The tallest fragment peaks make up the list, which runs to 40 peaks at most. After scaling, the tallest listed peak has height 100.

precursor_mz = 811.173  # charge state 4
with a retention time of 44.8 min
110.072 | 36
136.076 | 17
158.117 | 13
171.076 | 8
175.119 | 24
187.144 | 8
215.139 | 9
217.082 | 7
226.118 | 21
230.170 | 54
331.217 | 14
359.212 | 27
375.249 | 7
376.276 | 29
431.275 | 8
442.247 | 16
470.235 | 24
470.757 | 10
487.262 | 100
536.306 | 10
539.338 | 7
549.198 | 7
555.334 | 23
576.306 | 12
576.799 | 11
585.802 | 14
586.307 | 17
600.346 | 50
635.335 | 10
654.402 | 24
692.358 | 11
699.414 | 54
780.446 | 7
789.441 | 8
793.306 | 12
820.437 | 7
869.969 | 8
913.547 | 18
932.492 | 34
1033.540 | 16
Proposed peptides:
  EPVVYDTHVNK[+229.1629]QVVDDTC[+57.0215]TLVIPQSR, highly likely
Modified residues: a TMT 6/10/11-plex tag on K11 and carbamidomethylation on C18
Molecular formula: C138[13C]4H230N37[15N]O46S
Calculated mass: 3240.6652 Da
Share of listed intensity explained: 55%
Source protein: Titin (Ttn, A2ASS6)
Protein positions: 17951-17976
Taxon: Mus musculus
Residues the ladder does not order: E1-Q12, V14-C18, T19-L20, P23-S25
Explained peaks:
110.072 | 36 (H immonium)
136.076 | 17 (Y immonium)
158.117 | 13 (unassigned)
171.076 | 8 (unassigned)
175.119 | 24 (y1)
187.144 | 8 (int TL-CO)
215.139 | 9 (int TL)
217.082 | 7 (int DT)
226.118 | 21 (int PQ)
230.170 | 54 (cleaved tag)
331.217 | 14 (unassigned)
359.212 | 27 (unassigned)
375.249 | 7 (unassigned)
376.276 | 29 (unassigned)
431.275 | 8 (unassigned)
442.247 | 16 (unassigned)
470.235 | 24 (y4-NH3)
470.757 | 10 (unassigned)
487.262 | 100 (y4)
536.306 | 10 (unassigned)
539.338 | 7 (unassigned)
549.198 | 7 (unassigned)
555.334 | 23 (unassigned)
576.306 | 12 (unassigned)
576.799 | 11 (unassigned)
585.802 | 14 (unassigned)
586.307 | 17 (unassigned)
600.346 | 50 (y5)
635.335 | 10 (unassigned)
654.402 | 24 (unassigned)
692.358 | 11 (unassigned)
699.414 | 54 (y6)
780.446 | 7 (unassigned)
789.441 | 8 (unassigned)
793.306 | 12 (unassigned)
820.437 | 7 (b12++)
869.969 | 8 (b13++)
913.547 | 18 (y8)
932.492 | 34 (unassigned)
1033.540 | 16 (unassigned)

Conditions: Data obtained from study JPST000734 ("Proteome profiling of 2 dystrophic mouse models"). Taxon: Mus musculus. Sample conditions: strain: C57BL/6 background; material: tibialis anterior muscle; health: mixed: healthy and Duchenne muscular dystrophy models; multiplexed genotypes: wild type, mdx, mdx52 (3 mice each); fraction: IEF fraction 50. Digestion: trypsin. Acquired on Q Exactive with HCD.